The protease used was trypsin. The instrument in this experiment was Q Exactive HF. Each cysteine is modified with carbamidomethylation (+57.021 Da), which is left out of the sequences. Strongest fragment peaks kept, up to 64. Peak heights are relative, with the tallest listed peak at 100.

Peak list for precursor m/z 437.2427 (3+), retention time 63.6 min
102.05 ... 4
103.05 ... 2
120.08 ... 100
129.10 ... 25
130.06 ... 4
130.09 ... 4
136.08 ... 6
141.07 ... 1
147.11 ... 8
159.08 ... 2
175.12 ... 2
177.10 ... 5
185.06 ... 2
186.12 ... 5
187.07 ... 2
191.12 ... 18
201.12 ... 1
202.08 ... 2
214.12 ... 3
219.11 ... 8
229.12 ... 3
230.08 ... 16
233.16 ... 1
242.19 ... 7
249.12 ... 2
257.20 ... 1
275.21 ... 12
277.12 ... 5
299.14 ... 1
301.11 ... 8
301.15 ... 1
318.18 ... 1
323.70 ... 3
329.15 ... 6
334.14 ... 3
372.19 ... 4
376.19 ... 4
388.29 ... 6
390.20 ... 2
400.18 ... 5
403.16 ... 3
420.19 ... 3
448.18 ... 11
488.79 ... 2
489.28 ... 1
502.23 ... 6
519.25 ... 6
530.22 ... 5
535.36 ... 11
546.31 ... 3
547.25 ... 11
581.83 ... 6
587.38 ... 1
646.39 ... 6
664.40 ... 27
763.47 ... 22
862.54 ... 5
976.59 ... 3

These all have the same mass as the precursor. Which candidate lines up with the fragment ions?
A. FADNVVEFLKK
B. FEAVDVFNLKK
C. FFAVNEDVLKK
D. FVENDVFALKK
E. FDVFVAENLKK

The answer is A.

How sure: 99%
Assignments: 102.05: imm. E; 120.08: imm. F; 129.10: y1-H2O; 130.09: y1-NH3; 147.11: y1; 159.08: int AD-CO; 186.12: int NV-CO; 187.07: int AD; 191.12: a2; 201.12: int VE-CO; 202.08: int DN-CO; 214.12: int NV; 219.11: b2; 229.12: int VE; 230.08: int DN; 242.19: int LK; 249.12: int EF-CO; 257.20: y2-H2O; 275.21: y2; 277.12: int EF; 301.11: int ADN; 323.70: y5-H2O²⁺; 329.15: int DNV; 334.14: b3; 376.19: int VEF; 388.29: y3; 390.20: int EFL; 400.18: int ADNV; 420.19: a4; 448.18: b4; 488.79: y8²⁺; 519.25: a5; 530.22: b5-NH3; 535.36: y4; 546.31: y9²⁺; 547.25: b5; 581.83: y10²⁺; 646.39: y5-H2O; 664.40: y5; 763.47: y6; 862.54: y7; 976.59: y8